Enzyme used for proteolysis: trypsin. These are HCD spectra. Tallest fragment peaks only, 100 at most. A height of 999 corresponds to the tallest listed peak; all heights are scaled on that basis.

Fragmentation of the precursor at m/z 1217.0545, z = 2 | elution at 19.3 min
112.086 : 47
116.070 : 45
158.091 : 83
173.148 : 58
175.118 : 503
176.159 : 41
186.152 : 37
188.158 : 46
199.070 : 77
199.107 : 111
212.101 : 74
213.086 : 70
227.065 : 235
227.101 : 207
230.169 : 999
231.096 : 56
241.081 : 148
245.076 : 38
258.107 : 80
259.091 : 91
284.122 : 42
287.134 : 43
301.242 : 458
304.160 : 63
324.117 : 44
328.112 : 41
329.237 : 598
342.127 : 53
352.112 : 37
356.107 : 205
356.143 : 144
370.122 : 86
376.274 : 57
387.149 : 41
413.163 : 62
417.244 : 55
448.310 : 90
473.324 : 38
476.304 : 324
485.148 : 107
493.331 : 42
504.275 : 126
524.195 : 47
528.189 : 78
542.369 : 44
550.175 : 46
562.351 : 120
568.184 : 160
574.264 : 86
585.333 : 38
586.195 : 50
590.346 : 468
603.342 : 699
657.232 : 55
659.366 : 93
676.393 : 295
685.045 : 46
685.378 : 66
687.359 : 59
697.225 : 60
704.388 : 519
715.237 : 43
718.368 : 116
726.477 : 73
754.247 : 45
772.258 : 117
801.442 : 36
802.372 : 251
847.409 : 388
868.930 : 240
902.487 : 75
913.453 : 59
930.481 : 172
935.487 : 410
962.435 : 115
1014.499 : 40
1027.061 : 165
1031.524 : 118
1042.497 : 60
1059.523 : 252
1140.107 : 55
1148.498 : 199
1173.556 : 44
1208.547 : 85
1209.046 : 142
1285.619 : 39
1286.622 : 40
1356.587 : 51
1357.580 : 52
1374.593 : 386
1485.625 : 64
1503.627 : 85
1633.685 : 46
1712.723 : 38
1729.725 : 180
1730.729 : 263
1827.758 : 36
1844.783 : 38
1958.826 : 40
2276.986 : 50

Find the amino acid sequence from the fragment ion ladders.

Since the precursor at m/z 1217.0545 has charge 2+, its neutral mass is 2432.094 Da.

y ladder (C-terminus first), start = water + proton (19.018):
y1 175.118: +156.100 = R
y2 304.160: +129.042 = E
y3 417.244: +113.084 = L/I
y4 504.275: +87.031 = S
y5 603.342: +99.067 = V
y6 718.368: +115.026 = D
y7 847.409: +129.041 = E
y8 962.435: +115.026 = D
y? 1148.498: +186.063 = a gap, perhaps W, or A + D, or E + G
y? 1374.593: +226.095 = a gap, perhaps E + P
y? 1503.627: +129.034 = E
y? 1729.725: +226.098 = a gap, perhaps E + P
Remainder from the last y ion to MH+: 703.38 = a gap (residues unknown)

b series (read from the N-terminus; start 1.007, a proton):
b1 329.237: +328.230 = V with the terminal +229.16
b2 476.304: +147.067 = F
b3 590.346: +114.042 = N
b4 704.388: +114.042 = N
b5 801.442: +97.054 = P
b6 930.481: +129.039 = E
b7 1059.523: +129.042 = E
b9 1285.619: +226.096 = a gap, perhaps E + P

Reading, N- to C-terminus: [TMT6plex]-VFNNPEE(226.096 Da)(186.063 Da)DEDVSLER (unresolved stretches are given as masses). L is written for L/I.

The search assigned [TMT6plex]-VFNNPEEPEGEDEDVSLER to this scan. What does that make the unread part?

The gap of 226.096 is PE, calculated 226.095.
The gap of 186.063 is GE, calculated 186.064.
Its calculated mass is 2432.118 Da, and the precursor gives 2432.094.

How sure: 99%
Annotated peaks:
- imm(R-NH3), 112.086
- y1-NH3+, 158.091
- y1+, 175.118
- internal PE-CO, 199.107
- internal NP, 212.101
- internal ED-H2O, 227.065
- internal PE, 227.101
- whole tag, 230.169
- internal EE-CO, 231.096
- internal EE-H2O, 241.081
- internal ED, 245.076
- internal EE, 259.091
- internal PEG, 284.122
- y2-NH3+, 287.134
- a1+, 301.242
- y2+, 304.160
- b1+, 329.237
- internal PEE, 356.143
- internal EPEG, 413.163
- y3+, 417.244
- a2+, 448.310
- b2+, 476.304
- y4+, 504.275
- internal PEGED, 528.189
- a3+, 562.351
- y5-H2O+, 585.333
- b3+, 590.346
- y5+, 603.342
- internal PEGEDE, 657.232
- a4+, 676.393
- b4-NH3+, 687.359
- b4+, 704.388
- y6+, 718.368
- b5+, 801.442
- y7+, 847.409
- a6+, 902.487
- b6-NH3+, 913.453
- b6+, 930.481
- y8+, 962.435
- a7+, 1031.524
- b7-NH3+, 1042.497
- b7+, 1059.523
- y10+, 1148.498
- parent-NH3++, 1208.547
- parent-NH3++ iso1, 1209.046
- b9+, 1285.619
- b9+ iso1, 1286.622
- y12-H2O+, 1356.587
- y12-H2O+ iso1, 1357.580
- y12+, 1374.593
- y13-H2O+, 1485.625
- y13+, 1503.627
- y15+, 1729.725
- y15+ iso1, 1730.729